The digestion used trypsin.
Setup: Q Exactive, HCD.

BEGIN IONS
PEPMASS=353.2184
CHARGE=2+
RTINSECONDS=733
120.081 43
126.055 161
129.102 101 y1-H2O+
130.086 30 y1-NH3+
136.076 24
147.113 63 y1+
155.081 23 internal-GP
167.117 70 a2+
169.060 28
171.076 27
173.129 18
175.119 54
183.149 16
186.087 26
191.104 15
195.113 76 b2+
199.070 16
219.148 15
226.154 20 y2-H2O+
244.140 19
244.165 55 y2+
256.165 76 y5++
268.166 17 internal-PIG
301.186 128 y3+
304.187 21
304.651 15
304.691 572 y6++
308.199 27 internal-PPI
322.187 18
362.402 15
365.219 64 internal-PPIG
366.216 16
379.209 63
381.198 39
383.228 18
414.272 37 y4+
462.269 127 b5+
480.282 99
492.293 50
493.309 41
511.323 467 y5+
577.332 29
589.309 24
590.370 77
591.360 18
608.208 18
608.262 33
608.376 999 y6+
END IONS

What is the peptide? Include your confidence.
PPPIGPK (very high, 99%)

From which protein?
Photosystem I reaction center subunit IV A, chloroplastic (PSAE1, Q9S831), residues 76 to 82; number of other genes with the same peptide: 5.

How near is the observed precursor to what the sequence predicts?
The error is +0.2 ppm, given a calculated m/z of 353.2183.